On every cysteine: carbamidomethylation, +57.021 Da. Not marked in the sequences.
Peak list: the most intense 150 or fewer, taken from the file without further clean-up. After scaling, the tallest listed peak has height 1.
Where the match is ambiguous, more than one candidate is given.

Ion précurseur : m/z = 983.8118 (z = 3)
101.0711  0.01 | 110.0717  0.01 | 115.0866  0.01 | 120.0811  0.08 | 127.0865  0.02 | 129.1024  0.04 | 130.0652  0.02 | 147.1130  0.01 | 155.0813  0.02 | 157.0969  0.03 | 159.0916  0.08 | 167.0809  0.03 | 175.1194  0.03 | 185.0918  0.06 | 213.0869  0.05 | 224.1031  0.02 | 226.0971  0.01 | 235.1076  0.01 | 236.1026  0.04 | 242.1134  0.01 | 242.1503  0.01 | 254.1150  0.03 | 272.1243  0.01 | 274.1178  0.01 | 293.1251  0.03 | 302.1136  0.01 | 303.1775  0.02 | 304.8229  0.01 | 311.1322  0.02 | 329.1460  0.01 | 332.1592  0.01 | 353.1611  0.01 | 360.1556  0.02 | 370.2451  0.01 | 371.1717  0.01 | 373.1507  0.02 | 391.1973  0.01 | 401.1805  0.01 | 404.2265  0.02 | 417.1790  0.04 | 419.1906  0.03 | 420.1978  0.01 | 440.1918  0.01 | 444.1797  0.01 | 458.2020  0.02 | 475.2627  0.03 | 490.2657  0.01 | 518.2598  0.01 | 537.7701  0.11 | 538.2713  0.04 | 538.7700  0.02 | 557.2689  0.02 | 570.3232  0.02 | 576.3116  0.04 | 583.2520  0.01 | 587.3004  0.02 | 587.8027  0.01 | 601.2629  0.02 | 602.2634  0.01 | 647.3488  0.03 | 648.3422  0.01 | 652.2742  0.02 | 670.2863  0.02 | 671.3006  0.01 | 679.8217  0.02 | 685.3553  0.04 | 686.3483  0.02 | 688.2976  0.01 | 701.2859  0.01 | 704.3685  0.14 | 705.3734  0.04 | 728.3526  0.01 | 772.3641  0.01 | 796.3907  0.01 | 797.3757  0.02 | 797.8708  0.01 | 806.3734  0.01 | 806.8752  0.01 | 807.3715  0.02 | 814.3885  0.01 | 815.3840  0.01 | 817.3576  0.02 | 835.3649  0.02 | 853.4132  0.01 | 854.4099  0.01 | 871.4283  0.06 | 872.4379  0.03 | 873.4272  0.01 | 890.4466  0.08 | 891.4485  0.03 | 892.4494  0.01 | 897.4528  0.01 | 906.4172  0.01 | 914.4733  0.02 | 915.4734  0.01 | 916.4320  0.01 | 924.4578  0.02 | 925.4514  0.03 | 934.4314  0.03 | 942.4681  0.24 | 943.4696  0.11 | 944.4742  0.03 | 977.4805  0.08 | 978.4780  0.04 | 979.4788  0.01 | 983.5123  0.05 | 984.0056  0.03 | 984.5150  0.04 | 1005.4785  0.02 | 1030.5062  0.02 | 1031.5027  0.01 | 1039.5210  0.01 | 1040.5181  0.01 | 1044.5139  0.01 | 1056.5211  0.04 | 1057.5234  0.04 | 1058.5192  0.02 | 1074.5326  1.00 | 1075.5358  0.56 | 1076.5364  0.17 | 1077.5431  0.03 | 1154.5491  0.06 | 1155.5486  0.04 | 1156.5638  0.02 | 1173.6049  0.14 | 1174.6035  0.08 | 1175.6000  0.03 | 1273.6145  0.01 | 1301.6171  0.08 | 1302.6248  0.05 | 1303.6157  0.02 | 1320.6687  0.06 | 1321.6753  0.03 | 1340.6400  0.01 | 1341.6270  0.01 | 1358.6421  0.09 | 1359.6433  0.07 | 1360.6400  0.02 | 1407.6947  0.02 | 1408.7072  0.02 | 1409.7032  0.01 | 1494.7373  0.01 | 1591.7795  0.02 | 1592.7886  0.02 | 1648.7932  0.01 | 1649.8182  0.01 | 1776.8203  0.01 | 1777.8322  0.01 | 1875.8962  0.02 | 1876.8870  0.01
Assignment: KLQQ[Deamidated]ADWAPDFGPSSFVPSWGATATGAR (prob. 0.50) / KLQ[Deamidated]QADWAPDFGPSSFVPSWGATATGAR (prob. 0.45)
Source protein: Formimidoyltransferase-cyclodeaminase (FTCD, O95954)
Residues: 152-179
Species: Homo sapiens
Measured neutral mass: 2948.414 Da
Peak assignments (best match): 101.0711 Q immonium; 120.0811 F immonium; 127.0865 int. GP-28; 155.0813 int. GP; 157.0969 int. PS-28; 159.0916 W immonium; 167.0809 int. PS-18; 175.1194 y1; 185.0918 int. PS; 213.0869 int. PD; 224.1031 int. GPS-18; 235.1076 int. SF; 242.1134 int. GPS; 242.1503 int. LQ; 254.1150 int. PSS-18; 272.1243 int. PSS; 274.1178 int. SW; 302.1136 int. DW; 303.1775 y3; 329.1460 int. QQ[Deamidated]A; 353.1611 int. PSW-18; 360.1556 int. PDF; 370.2451 b3; 371.1717 int. PSW; 373.1507 int. ADW; 404.2265 y4; 417.1790 int. PDFG; 419.1906 int. PSSF; 420.1978 int. PSSF M+1; 475.2627 y5; 518.2598 int. PSSFV; 537.7701 y11^2+; 538.2713 y11^2+ M+1; 538.7700 y11^2+ M+2; 570.3232 b5; 576.3116 y6; 587.3004 y12^2+; 587.8027 y12^2+ M+1; 601.2629 int. PDFGPS; 602.2634 int. PDFGPS M+1; 647.3488 y7; 671.3006 b12-17^2+; 679.8217 b12^2+; 685.3553 b6; 686.3483 y8-18; 704.3685 y8; 705.3734 y8 M+1; 728.3526 b13^2+; 796.3907 y16^2+; 806.3734 b15-18^2+; 806.8752 b15-18^2+ M+1; 807.3715 b15-18^2+ M+2; 853.4132 b7-18; 854.4099 b7-17; 871.4283 b7; 872.4379 b7 M+1; 873.4272 y9-17; 890.4466 y9; 891.4485 y9 M+1; 892.4494 y9 M+2; 914.4733 a8; 915.4734 a8 M+1; 924.4578 b8-18; 925.4514 b8-17; 942.4681 b8; 943.4696 b8 M+1; 944.4742 b8 M+2; 977.4805 y10; 978.4780 y10 M+1; 979.4788 y10 M+2; 1030.5062 b19^2+; 1039.5210 b9; 1040.5181 b9 M+1; 1056.5211 y11-18; 1057.5234 y11-18 M+1; 1058.5192 y11-18 M+2; 1074.5326 y11; 1075.5358 y11 M+1; 1076.5364 y11 M+2; 1077.5431 y11 M+3; 1154.5491 b10; 1155.5486 b10 M+1; 1173.6049 y12; 1174.6035 y12 M+1; 1175.6000 y12 M+2; 1273.6145 b24^2+; 1301.6171 b11; 1302.6248 b11 M+1; 1320.6687 y13; 1321.6753 y13 M+1; 1340.6400 b12-18; 1341.6270 b12-17; 1358.6421 b12; 1359.6433 b12 M+1; 1360.6400 b12 M+2; 1407.6947 y14; 1408.7072 y14 M+1; 1409.7032 y14 M+2; 1494.7373 y15; 1591.7795 y16; 1592.7886 y16 M+1; 1648.7932 y17; 1776.8203 b16; 1777.8322 b16 M+1; 1875.8962 b17; 1876.8870 b17 M+1

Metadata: The specimen is from Homo sapiens. The sample: material: liver tissue; method: LC-MS/MS, Q Exactive HF. Peptides were produced with trypsin as the protease. Fragmentation used: HCD.